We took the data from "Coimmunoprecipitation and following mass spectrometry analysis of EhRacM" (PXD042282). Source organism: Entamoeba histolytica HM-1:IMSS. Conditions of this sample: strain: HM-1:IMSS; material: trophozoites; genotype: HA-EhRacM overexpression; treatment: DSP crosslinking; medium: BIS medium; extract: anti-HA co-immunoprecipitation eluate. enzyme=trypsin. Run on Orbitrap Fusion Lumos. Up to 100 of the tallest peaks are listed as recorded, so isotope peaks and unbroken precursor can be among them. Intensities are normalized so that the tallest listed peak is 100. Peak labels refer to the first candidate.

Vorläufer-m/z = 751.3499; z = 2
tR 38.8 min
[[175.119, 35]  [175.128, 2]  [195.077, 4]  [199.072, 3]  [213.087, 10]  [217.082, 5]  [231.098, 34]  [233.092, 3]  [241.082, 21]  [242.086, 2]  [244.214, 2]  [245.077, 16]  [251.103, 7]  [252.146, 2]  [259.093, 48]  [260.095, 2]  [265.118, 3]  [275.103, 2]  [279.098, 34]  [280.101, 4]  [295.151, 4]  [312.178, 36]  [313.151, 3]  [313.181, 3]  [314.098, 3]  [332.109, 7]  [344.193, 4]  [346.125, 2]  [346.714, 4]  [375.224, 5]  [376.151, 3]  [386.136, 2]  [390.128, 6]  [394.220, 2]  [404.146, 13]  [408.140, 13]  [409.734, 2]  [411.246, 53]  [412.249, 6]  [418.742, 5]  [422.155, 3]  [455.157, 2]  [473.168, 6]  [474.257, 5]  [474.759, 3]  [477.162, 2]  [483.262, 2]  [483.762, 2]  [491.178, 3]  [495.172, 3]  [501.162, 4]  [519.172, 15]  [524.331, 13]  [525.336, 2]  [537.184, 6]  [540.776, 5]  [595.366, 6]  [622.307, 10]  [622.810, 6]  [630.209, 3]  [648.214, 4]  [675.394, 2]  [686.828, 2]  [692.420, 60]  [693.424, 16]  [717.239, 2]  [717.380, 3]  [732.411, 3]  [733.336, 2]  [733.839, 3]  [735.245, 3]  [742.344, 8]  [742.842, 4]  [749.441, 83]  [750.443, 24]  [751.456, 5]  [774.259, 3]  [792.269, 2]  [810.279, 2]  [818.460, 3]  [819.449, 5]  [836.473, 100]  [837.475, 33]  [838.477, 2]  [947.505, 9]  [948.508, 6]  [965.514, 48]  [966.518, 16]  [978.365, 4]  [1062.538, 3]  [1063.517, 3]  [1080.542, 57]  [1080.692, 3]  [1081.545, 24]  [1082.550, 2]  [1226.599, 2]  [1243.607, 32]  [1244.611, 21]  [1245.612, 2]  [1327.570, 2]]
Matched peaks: 175.119 -> y1; 312.178 -> y2; 411.246 -> y3; 524.331 -> y4; 595.366 -> y5; 692.420 -> y6; 346.714 -> y6²⁺; 749.441 -> y7; 375.224 -> y7²⁺; 836.473 -> y8; 418.742 -> y8²⁺; 965.514 -> y9; 483.262 -> y9²⁺; 1080.542 -> y10; 540.776 -> y10²⁺; 1243.607 -> y11; 622.307 -> y11²⁺; 686.828 -> y12²⁺; 259.093 -> b2; 422.155 -> b3; 537.184 -> b4; 810.279 -> b7; 978.365 -> b9; 1327.570 -> b12; 295.151 -> y2-NH3; 394.220 -> y3-NH3; 675.394 -> y6-NH3; 732.411 -> y7-NH3; 818.460 -> y8-H2O; 819.449 -> y8-NH3; 409.734 -> y8-H2O²⁺; 947.505 -> y9-H2O; 474.257 -> y9-H2O²⁺; 1062.538 -> y10-H2O; 1063.517 -> y10-NH3; 241.082 -> b2-H2O; 404.146 -> b3-H2O; 519.172 -> b4-H2O; 648.214 -> b5-H2O; 735.245 -> b6-H2O; 792.269 -> b7-H2O; 231.098 -> a2; 742.344 -> precursor-H2O²⁺; 199.072 -> int ES-H2O; 217.082 -> int ES; 245.077 -> int DE; 251.103 -> int YD-CO; 279.098 -> int YD; 313.151 -> int SGPA; 314.098 -> int DES-H2O; 332.109 -> int DES; 390.128 -> int EYD-H2O; 408.140 -> int EYD; 495.172 -> int YDES; 242.086 -> b2-H2O isotope; 260.095 -> b2 isotope; 280.101 -> int YD isotope; 313.181 -> y2 isotope; 412.249 -> y3 isotope; 474.759 -> y9-H2O²⁺ isotope; 483.762 -> y9²⁺ isotope; 525.336 -> y4 isotope; 622.810 -> y11²⁺ isotope; 693.424 -> y6 isotope; 742.842 -> precursor-H2O²⁺ isotope; 750.443 -> y7 isotope; 837.475 -> y8 isotope; 838.477 -> y8 2nd isotope; 948.508 -> y9-H2O isotope; 966.518 -> y9 isotope; 1081.545 -> y10 isotope; 1082.550 -> y10 2nd isotope; 1244.611 -> y11 isotope; 1245.612 -> y11 2nd isotope
Rank 1: EEYDESGPAIVHR
Conf.: 0.99
Close rivals: none close
Mods: none; Chemical formula: C64H96N18O24; Monoisotopic mass: 1500.6845 Da; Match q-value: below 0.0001; Neutral mass: 1500.685 Da